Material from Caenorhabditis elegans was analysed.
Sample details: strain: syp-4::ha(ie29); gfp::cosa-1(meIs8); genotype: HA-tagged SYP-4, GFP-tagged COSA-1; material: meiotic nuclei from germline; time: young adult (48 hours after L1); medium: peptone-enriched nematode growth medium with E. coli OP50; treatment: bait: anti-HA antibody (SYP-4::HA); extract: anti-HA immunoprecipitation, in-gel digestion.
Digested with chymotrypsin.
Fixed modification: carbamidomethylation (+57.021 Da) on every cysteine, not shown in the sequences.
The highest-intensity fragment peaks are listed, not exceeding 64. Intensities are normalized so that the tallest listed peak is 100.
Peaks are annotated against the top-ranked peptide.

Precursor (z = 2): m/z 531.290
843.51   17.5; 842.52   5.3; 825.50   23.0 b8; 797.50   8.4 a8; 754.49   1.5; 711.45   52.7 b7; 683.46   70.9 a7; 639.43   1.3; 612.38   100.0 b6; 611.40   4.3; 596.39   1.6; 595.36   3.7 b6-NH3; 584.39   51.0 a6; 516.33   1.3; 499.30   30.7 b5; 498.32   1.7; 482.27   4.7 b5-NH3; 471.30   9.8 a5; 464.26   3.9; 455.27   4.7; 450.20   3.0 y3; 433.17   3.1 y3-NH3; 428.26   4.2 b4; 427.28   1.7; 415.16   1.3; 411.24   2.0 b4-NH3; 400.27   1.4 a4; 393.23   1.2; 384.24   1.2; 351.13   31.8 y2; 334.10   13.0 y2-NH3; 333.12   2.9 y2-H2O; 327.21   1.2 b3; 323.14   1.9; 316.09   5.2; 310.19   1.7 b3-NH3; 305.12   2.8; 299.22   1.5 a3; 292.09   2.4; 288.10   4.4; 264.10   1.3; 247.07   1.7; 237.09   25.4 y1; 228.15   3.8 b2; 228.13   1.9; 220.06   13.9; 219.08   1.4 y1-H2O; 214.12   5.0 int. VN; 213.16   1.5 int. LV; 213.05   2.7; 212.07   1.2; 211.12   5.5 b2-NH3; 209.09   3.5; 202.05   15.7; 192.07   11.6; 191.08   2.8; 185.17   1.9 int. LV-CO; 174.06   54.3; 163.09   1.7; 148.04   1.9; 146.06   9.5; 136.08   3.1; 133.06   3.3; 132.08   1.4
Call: ARVTALVNW[+31.9898], probability 90%
Elemental formula: C47H76N14O14
Calculated monoisotopic mass: 1060.5665 Da
Matched intensity: 70%
Source protein: Chymotrypsinogen A (P00766)
Location: 229-237
Observed mass: 1060.565 Da
Residues the ladder does not order: A1-R2